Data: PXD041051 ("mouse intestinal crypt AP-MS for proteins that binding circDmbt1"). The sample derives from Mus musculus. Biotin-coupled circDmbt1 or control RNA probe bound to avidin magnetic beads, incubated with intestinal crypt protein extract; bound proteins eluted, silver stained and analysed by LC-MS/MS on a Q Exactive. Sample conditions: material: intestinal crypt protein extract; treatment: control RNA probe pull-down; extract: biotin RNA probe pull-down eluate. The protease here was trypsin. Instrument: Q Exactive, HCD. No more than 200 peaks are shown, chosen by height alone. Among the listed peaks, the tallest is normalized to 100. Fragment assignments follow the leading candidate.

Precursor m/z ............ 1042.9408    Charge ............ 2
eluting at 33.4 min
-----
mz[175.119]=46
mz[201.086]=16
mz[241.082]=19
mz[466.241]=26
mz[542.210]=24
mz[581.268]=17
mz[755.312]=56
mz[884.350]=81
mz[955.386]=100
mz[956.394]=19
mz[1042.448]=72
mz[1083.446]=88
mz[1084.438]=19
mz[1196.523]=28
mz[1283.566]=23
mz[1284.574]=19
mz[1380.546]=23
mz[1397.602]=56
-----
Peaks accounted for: 175.12 -> y1 +R; 466.24 -> y3 +QY; 581.27 -> y4 +D; 755.31 -> y5 +C[Propionamide]; 884.35 -> y6 +E; 955.39 -> y7 +A; 1083.45 -> y8 +Q; 1196.52 -> y9 +L; 1283.57 -> y10 +S; 1397.60 -> y11 +N; 201.09 -> b2 +EA; 542.21 -> b5-H2O; 956.39 -> y7 iso1; 1284.57 -> y10 iso1
Plausible peptides:
1) EAEETQNSLQAEC[Propionamide]DQYR [fairly high]
PTMs: propionamide on C13 | Molecular formula: C83H129N25O36S | Monoisotopic mass: 2083.8753 Da | Cleavages seen: 11 of 16 | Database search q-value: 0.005 | Protein: Ribosome-binding protein 1 (Rrbp1, Q99PL5) | Residues: 1315-1331 | Stretches of unproven order: E1-A2, E3-Q6, Q15-Y16